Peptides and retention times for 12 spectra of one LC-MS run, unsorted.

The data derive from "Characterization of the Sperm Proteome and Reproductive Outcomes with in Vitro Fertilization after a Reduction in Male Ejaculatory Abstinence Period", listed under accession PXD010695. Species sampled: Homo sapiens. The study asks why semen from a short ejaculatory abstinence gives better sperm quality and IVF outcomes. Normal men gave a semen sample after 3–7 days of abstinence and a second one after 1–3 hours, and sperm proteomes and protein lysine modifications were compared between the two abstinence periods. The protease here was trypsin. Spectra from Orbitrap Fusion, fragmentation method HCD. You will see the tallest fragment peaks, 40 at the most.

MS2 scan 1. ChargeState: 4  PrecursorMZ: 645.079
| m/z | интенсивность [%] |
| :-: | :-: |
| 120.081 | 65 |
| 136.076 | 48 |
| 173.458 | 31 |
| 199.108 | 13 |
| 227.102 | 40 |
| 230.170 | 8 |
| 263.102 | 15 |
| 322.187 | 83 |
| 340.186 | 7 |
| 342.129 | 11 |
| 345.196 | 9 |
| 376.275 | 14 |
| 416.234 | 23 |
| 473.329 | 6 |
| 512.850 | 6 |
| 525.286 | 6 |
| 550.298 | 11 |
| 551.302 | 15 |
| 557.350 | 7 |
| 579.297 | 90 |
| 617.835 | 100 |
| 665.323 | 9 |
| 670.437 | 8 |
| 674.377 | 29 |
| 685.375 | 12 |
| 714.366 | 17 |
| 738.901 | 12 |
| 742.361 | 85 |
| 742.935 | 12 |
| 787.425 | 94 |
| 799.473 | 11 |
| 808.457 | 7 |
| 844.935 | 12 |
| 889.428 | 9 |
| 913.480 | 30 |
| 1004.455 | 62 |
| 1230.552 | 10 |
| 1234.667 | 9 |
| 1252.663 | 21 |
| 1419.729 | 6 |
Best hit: [+229.1629]-DAYYFDPEIPK[+229.1629]DDLDFR
Reliability: firm, 99%
Fragment ions: 322.187 y2, 550.298 y4, 665.323 y5, 1234.667 y8, 617.835 y8^2, 674.377 y9^2, 738.901 y10^2, 787.425 y11^2, 525.286 y11^3, 844.935 y12^2, 345.196 b1, 416.234 b2, 579.297 b3, 742.361 b4, 889.428 b5, 1004.455 b6, 1230.552 b8, 551.302 a3, 714.366 a4, 199.108 PE-28 internal, 227.102 PE internal, 263.102 FD internal, 340.186 PEI internal, 342.129 DPE internal, 685.375 PK[+229.1629]DD internal, 913.480 PK[+229.1629]DDLD internal, 120.081 Imm-F, 136.076 Imm-Y, 230.170 intact tag
Retention time: 30.8 min

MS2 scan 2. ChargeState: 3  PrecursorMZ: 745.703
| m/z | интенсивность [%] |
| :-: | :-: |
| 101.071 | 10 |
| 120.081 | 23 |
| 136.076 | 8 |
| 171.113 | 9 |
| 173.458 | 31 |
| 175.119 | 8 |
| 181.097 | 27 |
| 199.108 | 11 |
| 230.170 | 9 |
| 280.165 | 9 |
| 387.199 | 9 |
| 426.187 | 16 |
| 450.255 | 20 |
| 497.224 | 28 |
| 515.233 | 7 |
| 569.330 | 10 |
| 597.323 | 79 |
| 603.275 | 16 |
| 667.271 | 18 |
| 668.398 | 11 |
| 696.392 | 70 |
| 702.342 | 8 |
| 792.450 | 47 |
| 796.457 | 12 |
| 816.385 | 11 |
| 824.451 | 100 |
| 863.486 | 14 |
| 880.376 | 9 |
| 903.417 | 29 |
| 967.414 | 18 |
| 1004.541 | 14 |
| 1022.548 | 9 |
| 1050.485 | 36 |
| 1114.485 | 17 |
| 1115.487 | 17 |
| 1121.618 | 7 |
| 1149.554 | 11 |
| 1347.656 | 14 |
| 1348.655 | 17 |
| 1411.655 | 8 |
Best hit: [+229.1629]-GYFVQPTVFSNVTDEM[+15.9949]R
Reliability: firm, 99%
Fragment ions: 175.119 y1, 667.271 y5, 880.376 y7, 967.414 y8, 1114.485 y9, 1411.655 y12, 450.255 b2, 597.323 b3, 696.392 b4, 824.451 b5, 1022.548 b7, 1121.618 b8, 387.199 y3-64, 603.275 y5-64, 702.342 y6-64, 816.385 y7-64, 903.417 y8-64, 1050.485 y9-64, 1149.554 y10-64, 1347.656 y12-64, 1004.541 b7-18, 569.330 a3, 668.398 a4, 796.457 a5, 171.113 PT-28 internal, 181.097 PT-18 internal, 199.108 PT internal, 101.071 Imm-Q, 120.081 Imm-F, 136.076 Imm-Y, 230.170 intact tag, 1115.487 y9 iso1, 1348.655 y12-64 iso1
Retention time: 29.5 min

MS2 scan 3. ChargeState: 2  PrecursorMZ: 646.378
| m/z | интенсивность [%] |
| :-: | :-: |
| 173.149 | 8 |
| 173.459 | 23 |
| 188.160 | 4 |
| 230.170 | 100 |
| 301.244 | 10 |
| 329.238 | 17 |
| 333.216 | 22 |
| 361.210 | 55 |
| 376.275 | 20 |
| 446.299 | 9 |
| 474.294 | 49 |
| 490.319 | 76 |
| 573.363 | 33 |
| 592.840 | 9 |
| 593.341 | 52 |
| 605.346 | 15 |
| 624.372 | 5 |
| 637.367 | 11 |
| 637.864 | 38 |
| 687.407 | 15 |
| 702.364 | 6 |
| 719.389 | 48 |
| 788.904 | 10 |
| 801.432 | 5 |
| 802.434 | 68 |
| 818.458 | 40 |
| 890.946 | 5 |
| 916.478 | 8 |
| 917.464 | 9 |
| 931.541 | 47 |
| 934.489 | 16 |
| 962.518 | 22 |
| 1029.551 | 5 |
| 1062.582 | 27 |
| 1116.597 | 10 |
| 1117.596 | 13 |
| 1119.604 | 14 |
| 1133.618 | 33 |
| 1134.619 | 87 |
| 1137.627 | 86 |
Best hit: [+229.1629]-MLVNDNK[+229.1629]
Reliability: firm, 99%
Fragment ions: 376.275 y1, 490.319 y2, 605.346 y3, 719.389 y4, 818.458 y5, 931.541 y6, 361.210 b1, 474.294 b2, 573.363 b3, 687.407 b4, 802.434 b5, 916.478 b6, 702.364 y4-17, 801.432 y5-17, 333.216 a1, 446.299 a2, 637.367 parent-18^2, 637.864 parent-17^2, 230.170 intact tag
Retention time: 19.5 min

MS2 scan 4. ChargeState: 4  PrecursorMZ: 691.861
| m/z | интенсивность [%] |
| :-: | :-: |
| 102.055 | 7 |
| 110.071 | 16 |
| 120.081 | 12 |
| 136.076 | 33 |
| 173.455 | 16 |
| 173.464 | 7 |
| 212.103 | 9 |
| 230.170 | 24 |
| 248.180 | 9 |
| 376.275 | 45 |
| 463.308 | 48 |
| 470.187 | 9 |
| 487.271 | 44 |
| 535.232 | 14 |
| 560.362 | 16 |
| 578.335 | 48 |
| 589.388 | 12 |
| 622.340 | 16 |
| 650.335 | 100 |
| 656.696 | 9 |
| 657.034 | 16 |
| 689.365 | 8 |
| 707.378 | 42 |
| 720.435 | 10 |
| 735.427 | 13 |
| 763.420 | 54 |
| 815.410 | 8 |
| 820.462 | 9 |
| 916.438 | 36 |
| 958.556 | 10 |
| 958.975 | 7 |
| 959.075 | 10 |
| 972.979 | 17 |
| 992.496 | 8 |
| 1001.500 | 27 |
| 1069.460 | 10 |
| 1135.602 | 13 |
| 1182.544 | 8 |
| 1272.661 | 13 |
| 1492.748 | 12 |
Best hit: [+229.1629]-EQYIPNEEFLHSDLLEDSK[+229.1629]
Reliability: firm, 99%
Fragment ions: 376.275 y1, 463.308 y2, 578.335 y3, 707.378 y4, 820.462 y5, 1135.602 y8, 1272.661 y9, 1001.500 y15^2, 487.271 b2, 650.335 b3, 763.420 b4, 1492.748 b10, 815.410 b11^2, 916.438 b13^2, 972.979 b14^2, 689.365 y4-18, 992.496 y15-18^2, 622.340 a3, 735.427 a4, 212.103 PN internal, 470.187 PNEE internal, 102.055 Imm-E, 110.071 Imm-H, 120.081 Imm-F, 136.076 Imm-Y, 230.170 intact tag
Retention time: 29.3 min

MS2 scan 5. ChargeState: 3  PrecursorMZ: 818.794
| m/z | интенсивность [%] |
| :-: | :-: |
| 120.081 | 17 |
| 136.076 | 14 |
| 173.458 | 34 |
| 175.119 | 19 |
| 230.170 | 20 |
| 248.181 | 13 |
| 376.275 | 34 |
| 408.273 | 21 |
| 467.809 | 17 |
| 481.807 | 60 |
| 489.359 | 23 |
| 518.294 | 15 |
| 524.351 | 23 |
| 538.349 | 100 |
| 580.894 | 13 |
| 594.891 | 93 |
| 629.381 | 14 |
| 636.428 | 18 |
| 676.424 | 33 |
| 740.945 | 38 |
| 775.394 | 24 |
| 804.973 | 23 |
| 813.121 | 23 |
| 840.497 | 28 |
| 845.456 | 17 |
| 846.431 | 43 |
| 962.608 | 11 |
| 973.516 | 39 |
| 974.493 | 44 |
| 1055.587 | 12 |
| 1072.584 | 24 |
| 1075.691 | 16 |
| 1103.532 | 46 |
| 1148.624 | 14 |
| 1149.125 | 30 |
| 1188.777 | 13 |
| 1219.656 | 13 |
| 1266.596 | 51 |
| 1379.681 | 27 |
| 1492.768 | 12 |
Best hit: [+229.1629]-DK[+229.1629]IFLLYEQAQEEITR
Reliability: firm, 99%
Fragment ions: 175.119 y1, 518.294 y4, 775.394 y6, 846.431 y7, 974.493 y8, 1103.532 y9, 1266.596 y10, 1379.681 y11, 1492.768 y12, 1055.587 y15^2, 408.273 b3^2, 962.608 b4, 481.807 b4^2, 1075.691 b5, 538.349 b5^2, 1188.777 b6, 594.891 b6^2, 676.424 b7^2, 740.945 b8^2, 804.973 b9^2, 840.497 b10^2, 813.121 parent-17^3, 120.081 Imm-F, 136.076 Imm-Y, 230.170 intact tag
Retention time: 33.6 min

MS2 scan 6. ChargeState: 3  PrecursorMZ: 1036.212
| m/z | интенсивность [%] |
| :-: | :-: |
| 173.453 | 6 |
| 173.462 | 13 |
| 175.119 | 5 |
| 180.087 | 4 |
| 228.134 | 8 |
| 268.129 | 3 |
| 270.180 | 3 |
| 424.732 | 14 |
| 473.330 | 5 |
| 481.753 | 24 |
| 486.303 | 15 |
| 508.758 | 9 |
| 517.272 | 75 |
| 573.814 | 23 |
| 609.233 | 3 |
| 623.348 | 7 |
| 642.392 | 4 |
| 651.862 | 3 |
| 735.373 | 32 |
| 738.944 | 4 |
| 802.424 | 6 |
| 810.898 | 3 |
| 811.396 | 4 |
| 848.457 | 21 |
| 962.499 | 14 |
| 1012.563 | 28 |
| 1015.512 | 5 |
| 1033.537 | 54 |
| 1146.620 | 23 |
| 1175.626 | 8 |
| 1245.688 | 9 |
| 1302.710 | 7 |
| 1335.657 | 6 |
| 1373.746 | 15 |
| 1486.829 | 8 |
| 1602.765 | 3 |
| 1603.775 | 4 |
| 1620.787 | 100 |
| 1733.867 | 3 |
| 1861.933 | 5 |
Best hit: [+229.1629]-TTSSEINAIVGAIPSTC[+57.0215]YPIC[+57.0215]GVPTIR
Reliability: firm, 99%
Fragment ions: 175.119 y1, 486.303 y4, 642.392 y6, 802.424 y7, 1012.563 y9, 1175.626 y10, 1335.657 y11, 1620.787 y14, 810.898 y14^2, 1733.867 y15, 1861.933 y17, 735.373 b5, 848.457 b6, 962.499 b7, 1033.537 b8, 1146.620 b9, 1245.688 b10, 1302.710 b11, 1373.746 b12, 1486.829 b13, 1602.765 y14-18, 228.134 IN internal, 270.180 IVG internal, 609.233 PSTC[+57.0215]Y internal, 811.396 y14^2 iso1, 1603.775 y14-18 iso1
Retention time: 33.7 min

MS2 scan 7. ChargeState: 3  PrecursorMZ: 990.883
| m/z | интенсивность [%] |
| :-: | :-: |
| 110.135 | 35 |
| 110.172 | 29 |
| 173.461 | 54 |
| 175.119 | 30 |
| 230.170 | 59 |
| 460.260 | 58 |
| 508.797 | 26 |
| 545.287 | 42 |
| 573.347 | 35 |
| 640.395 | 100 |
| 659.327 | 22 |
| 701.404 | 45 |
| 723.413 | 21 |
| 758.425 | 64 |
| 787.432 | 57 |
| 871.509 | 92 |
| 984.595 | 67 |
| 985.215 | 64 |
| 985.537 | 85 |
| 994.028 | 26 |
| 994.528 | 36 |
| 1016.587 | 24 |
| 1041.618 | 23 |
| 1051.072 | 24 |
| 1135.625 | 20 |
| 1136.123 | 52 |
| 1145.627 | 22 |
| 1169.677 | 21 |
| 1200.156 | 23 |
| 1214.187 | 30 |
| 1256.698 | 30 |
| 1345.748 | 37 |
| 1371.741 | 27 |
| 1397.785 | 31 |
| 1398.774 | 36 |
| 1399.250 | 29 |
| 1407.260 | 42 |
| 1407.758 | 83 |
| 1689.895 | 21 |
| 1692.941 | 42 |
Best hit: [+229.1629]-TELQGLIGQLDEVSLEK[+229.1629]NPC[+57.0215]IR
Reliability: firm, 99%
Fragment ions: 175.119 y1, 545.287 y4, 659.327 y5, 1016.587 y6, 508.797 y6^2, 1145.627 y7, 1345.748 y9, 787.432 y11^2, 994.028 y15^2, 1135.625 y18^2, 460.260 b2, 573.347 b3, 701.404 b4, 758.425 b5, 871.509 b6, 984.595 b7, 1041.618 b8, 1169.677 b9, 1397.785 b11, 1398.774 b21^2, 985.215 parent-17^3, 230.170 intact tag, 994.528 y15^2 iso1, 1136.123 y18^2 iso1
Retention time: 34.1 min

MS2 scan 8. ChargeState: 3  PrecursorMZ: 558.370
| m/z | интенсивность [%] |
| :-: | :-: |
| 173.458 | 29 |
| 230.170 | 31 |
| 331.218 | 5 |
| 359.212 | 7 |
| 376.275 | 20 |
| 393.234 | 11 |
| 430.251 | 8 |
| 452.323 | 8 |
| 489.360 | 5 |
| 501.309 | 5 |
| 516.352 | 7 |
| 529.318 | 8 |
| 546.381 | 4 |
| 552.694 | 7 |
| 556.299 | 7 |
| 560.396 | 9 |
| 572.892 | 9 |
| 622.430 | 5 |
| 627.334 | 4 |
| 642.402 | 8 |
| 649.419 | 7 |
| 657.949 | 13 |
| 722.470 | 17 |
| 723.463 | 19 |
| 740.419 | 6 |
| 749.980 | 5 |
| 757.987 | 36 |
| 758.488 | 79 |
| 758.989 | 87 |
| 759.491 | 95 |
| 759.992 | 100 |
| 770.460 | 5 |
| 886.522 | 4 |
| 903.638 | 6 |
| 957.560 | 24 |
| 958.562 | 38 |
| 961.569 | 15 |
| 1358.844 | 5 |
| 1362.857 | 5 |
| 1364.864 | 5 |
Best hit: [+229.1629]-EAVLQGLK[+229.1629]K[+229.1629]
Reliability: firm, 99%
Fragment ions: 376.275 y1, 903.638 y4, 452.323 y4^2, 516.352 y5^2, 572.892 y6^2, 622.430 y7^2, 657.949 y8^2, 359.212 b1, 430.251 b2, 529.318 b3, 642.402 b4, 770.460 b5, 649.419 b8^2, 331.218 a1, 552.694 parent-17^3, 230.170 intact tag
Retention time: 22.5 min

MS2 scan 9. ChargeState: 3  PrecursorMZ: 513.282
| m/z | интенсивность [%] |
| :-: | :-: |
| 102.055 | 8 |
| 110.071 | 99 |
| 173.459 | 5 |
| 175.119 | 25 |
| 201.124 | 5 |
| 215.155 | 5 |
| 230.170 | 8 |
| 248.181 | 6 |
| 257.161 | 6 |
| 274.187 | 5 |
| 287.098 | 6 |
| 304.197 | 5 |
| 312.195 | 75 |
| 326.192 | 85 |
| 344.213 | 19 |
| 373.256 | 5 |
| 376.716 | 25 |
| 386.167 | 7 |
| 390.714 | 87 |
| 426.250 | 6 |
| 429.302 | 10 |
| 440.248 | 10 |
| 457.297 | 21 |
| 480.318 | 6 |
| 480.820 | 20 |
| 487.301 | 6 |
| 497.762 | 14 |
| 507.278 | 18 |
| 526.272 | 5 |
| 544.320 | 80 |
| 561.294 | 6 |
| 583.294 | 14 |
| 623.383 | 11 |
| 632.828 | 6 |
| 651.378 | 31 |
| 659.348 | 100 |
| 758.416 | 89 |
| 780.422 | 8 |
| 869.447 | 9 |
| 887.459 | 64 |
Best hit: [+229.1629]-NIGHEVDGNVVR
Reliability: firm, 99%
Fragment ions: 175.119 y1, 274.187 y2, 373.256 y3, 487.301 y4, 544.320 y5, 659.348 y6, 758.416 y7, 887.459 y8, 344.213 b1, 457.297 b2, 651.378 b4, 326.192 b4^2, 780.422 b5, 390.714 b5^2, 440.248 b6^2, 497.762 b7^2, 526.272 b8^2, 583.294 b9^2, 632.828 b10^2, 257.161 y2-17, 869.447 y8-18, 429.302 a2, 623.383 a4, 507.278 parent-18^3, 287.098 DGN internal, 386.167 VDGN internal, 102.055 Imm-E, 110.071 Imm-H, 230.170 intact tag
Retention time: 14.9 min

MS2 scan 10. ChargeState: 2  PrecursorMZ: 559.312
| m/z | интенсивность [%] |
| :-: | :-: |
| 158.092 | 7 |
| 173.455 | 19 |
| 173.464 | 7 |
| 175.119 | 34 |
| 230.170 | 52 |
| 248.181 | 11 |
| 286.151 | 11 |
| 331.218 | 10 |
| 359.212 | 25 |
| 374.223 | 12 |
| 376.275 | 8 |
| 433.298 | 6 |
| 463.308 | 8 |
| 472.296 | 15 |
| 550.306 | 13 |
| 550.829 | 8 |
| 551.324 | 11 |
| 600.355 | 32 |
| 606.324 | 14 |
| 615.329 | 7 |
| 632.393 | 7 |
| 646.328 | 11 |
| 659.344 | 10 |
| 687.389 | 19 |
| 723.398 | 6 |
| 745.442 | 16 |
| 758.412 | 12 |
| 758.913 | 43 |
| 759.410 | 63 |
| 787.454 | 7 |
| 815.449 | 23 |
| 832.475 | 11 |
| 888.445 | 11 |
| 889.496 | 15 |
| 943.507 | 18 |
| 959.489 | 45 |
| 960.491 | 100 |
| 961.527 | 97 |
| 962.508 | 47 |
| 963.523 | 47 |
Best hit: [+229.1629]-EIQSQQR
Reliability: firm, 99%
Fragment ions: 175.119 y1, 646.328 y5, 759.410 y6, 359.212 b1, 472.296 b2, 600.355 b3, 687.389 b4, 815.449 b5, 943.507 b6, 158.092 y1-17, 286.151 y2-17, 331.218 a1, 787.454 a5, 550.306 parent-18^2, 230.170 intact tag
Retention time: 9.5 min

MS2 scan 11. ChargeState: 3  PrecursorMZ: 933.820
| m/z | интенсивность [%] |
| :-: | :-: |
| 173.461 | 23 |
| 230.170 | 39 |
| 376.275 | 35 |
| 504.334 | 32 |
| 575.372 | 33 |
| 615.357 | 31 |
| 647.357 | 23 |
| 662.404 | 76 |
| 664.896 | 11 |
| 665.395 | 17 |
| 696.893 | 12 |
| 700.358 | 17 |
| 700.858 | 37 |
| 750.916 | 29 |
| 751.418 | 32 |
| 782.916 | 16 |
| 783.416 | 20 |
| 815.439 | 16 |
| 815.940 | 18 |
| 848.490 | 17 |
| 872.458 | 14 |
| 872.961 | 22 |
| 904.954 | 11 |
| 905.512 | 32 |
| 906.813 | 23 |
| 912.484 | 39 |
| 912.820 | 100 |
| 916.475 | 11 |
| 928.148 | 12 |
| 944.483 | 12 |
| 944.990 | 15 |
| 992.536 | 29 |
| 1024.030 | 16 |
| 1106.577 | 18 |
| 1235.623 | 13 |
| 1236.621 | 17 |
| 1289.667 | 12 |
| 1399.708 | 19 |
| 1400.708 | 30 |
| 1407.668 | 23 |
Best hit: [+229.1629]-M[+15.9949]K[+229.1629]PWFEVGDENSGWSAQK[+229.1629]
Reliability: firm, 99%
Fragment ions: 376.275 y1, 504.334 y2, 575.372 y3, 662.404 y4, 848.490 y5, 905.512 y6, 992.536 y7, 1106.577 y8, 1235.623 y9, 1407.668 y11, 647.357 b6^2, 696.893 b7^2, 782.916 b9^2, 912.484 parent-64^3, 928.148 parent-17^3, 230.170 intact tag, 783.416 b9^2 iso1, 912.820 parent-64^3 iso1, 1236.621 y9 iso1
Retention time: 27.5 min

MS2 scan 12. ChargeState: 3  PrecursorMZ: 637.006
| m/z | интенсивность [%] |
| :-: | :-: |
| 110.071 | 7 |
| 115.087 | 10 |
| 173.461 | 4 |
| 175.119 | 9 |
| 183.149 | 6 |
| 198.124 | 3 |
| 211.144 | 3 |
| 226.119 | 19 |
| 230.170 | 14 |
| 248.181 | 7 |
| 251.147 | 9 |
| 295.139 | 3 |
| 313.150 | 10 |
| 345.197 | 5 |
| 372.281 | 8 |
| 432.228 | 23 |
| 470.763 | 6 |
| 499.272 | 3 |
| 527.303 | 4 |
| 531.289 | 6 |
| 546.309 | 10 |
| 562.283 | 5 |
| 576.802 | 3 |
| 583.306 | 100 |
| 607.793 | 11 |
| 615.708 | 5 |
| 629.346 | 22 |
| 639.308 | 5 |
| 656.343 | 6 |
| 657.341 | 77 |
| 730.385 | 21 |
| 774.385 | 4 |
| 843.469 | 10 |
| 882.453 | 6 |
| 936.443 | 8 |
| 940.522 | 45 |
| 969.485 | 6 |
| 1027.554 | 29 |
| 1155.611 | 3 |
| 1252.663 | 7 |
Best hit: [+229.1629]-DSPQPQSPLAQVQER
Reliability: firm, 99%
Fragment ions: 175.119 y1, 531.289 y4, 730.385 y6, 843.469 y7, 940.522 y8, 470.763 y8^2, 1027.554 y9, 1155.611 y10, 1252.663 y11, 345.197 b1, 432.228 b2, 657.341 b4, 882.453 b6, 969.485 b7, 629.346 a4, 183.149 PL-28 internal, 198.124 PQ-28 internal, 211.144 PL internal, 226.119 PQ internal, 295.139 SPQ-18 internal, 313.150 SPQ internal, 230.170 intact tag
Retention time: 19.6 min